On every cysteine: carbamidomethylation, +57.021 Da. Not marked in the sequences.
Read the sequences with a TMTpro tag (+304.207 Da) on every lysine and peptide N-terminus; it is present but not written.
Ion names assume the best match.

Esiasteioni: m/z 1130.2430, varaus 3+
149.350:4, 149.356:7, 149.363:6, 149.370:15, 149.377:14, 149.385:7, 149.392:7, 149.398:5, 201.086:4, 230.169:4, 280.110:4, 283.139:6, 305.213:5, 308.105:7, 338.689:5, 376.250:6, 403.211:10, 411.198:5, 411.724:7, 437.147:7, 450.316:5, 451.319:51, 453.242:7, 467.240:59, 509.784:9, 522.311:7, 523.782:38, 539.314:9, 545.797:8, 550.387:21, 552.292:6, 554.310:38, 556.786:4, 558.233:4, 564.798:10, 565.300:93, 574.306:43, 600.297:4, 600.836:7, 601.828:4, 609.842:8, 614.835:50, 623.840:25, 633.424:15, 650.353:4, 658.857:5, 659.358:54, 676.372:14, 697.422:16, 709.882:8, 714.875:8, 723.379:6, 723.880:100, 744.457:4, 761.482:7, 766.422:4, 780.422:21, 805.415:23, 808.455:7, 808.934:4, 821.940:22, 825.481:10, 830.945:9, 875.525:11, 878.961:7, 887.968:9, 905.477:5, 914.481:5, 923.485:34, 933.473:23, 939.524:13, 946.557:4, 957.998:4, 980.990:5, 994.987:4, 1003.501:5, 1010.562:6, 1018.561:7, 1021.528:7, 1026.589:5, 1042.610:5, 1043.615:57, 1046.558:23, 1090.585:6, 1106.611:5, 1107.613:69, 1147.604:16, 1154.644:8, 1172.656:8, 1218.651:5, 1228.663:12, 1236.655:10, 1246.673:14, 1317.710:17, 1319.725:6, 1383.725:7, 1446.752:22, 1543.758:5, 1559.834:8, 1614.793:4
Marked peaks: 451.319: y1, 550.387: y2, 697.422: y3, 825.481: y4, 939.524: y5, 1010.562: y6, 1107.613: y7, 554.310: y7++, 1236.655: y8, 1383.725: y9, 1543.758: y10, 1614.793: y11, 376.250: b1, 539.314: b2, 676.372: b3, 338.689: b3++, 805.415: b4, 403.211: b4++, 933.473: b5, 467.240: b5++, 1046.558: b6, 523.782: b6++, 1147.604: b7, 574.306: b7++, 1246.673: b8, 623.840: b8++, 1317.710: b9, 659.358: b9++, 1446.752: b10, 723.880: b10++, 1559.834: b11, 780.422: b11++, 830.945: b12++, 887.968: b13++, 923.485: b14++, 1003.501: b15++, 633.424: y3-CH4SO, 761.482: y4-CH4SO, 808.455: y4-NH3, 875.525: y5-CH4SO, 946.557: y6-CH4SO, 1043.615: y7-CH4SO, 1090.585: y7-NH3, 522.311: y7-CH4SO++, 545.797: y7-NH3++, 1172.656: y8-CH4SO, 1218.651: y8-H2O, 1319.725: y9-CH4SO, 565.300: b7-H2O++, 1228.663: b8-H2O, 614.835: b8-H2O++, 650.353: b9-H2O++, 714.875: b10-H2O++, 821.940: b12-H2O++, 878.961: b13-H2O++, 914.481: b14-H2O++, 994.987: b15-NH3++, 905.477: a5, 1018.561: a6, 201.086: internal-AE, 280.110: internal-CF-CO, 283.139: internal-PAN, 308.105: internal-CF, 411.198: internal-PANQ, 437.147: internal-CFE, 558.233: internal-YHEQ, 305.213: intact tag
First choice: AYHEQLTVAEITNACFEPANQM(ox)VK (prob. 0.99)
PTMs: oxidation on M22
Elemental formula: C136[13C]14H236N34[15N]4O46S2
Calculated monoisotopic mass: 3387.7088 Da
Matched intensity: 86%
Bonds covered: 23 of 23
Source protein: Tubulin alpha-1C chain (TUBA1C, Q9BQE3)
Position in protein: 281-304
Observed mass: 3387.707 Da
Residues the ladder does not order: none

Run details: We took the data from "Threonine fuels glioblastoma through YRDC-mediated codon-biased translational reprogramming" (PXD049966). Source species: Homo sapiens. The study asks how threonine and the tRNA t6A-modifying enzyme YRDC support elevated translation in glioblastoma stem cells. Proteomes of patient-derived glioblastoma stem cells grown in control or threonine-altered medium were compared using multiplexed TMTpro labelling. Sample details: strain: GSC456; material: glioblastoma stem cells; health: glioblastoma; fraction: 04. Enzyme: trypsin. Tandem mass spectra were obtained on Orbitrap Fusion Lumos by means of HCD fragmentation.